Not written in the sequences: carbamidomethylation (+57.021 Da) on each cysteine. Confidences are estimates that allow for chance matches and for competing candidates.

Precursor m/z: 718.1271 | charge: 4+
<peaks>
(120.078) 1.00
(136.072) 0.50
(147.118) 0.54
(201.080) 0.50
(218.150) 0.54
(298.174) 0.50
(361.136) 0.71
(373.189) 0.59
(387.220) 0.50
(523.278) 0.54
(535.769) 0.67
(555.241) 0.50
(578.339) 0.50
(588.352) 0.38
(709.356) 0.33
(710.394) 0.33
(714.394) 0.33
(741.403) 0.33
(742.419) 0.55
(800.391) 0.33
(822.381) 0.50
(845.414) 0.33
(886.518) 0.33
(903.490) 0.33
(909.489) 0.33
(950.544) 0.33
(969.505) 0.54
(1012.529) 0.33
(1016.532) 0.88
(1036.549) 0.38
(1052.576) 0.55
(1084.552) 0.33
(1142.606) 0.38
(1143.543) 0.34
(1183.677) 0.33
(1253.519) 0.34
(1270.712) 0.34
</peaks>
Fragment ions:
- y(5), 588.35
- y(8), 1016.53
- b(5), 578.34
- b(6), 741.40
- b(8), 969.51
- b(9)²⁺, 535.77
Best match: HVLVEYPMTLSLAAAQELWELAEQK [0.60]
Measured neutral mass: 2868.479 Da

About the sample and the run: Organism(s): Homo sapiens. The digest was prepared with trypsin. Analysis was carried out on TripleTOF 5600.